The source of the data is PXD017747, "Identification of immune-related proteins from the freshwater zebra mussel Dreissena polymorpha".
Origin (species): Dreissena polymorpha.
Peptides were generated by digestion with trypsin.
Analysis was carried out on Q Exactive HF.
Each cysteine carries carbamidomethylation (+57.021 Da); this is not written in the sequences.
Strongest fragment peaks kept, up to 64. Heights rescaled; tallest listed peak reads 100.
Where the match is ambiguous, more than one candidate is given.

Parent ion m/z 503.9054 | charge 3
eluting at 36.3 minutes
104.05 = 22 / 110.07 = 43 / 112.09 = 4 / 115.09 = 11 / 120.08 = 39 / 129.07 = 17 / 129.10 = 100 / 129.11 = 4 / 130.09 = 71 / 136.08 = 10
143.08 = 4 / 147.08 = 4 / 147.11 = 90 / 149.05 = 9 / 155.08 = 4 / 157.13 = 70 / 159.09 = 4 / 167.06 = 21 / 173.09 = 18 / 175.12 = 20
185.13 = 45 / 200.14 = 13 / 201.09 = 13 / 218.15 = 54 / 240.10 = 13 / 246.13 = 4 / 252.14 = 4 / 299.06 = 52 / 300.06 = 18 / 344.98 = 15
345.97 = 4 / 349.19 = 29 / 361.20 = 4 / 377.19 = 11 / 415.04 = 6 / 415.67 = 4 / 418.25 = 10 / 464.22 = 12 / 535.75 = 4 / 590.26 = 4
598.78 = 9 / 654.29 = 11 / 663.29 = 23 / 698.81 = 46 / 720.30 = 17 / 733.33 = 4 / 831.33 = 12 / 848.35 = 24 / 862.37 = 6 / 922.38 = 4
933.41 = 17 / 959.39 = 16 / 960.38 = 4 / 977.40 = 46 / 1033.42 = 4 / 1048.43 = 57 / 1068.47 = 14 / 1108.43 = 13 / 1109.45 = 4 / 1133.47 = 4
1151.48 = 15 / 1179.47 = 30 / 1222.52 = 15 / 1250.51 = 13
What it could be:
* LAEQGERFDDMAK: confident, 99%
Monoisotopic mass: 1508.6929 Da | Precursor error: +0.9 ppm | Matched intensity: 53% | Backbone bonds with an ion: 8 of 12 | Observed mass: 1508.694 Da | Residues the ladder does not order: G5-D9
Labelled peaks: 104.05 imm(M) | 112.09 imm(R-NH3) | 120.08 imm(F) | 129.10 y1-H2O | 129.11 imm(R) | 130.09 y1-NH3 | 147.11 y1 | 157.13 a2 | 173.09 int AE-CO | 185.13 b2 | 200.14 y2-H2O | 201.09 int AE | 218.15 y2 | 349.19 y3 | 464.22 y4 | 590.26 y10-NH3++ | 598.78 y10++ | 654.29 y11-H2O++ | 663.29 y11++ | 698.81 y12++ | 1068.47 y9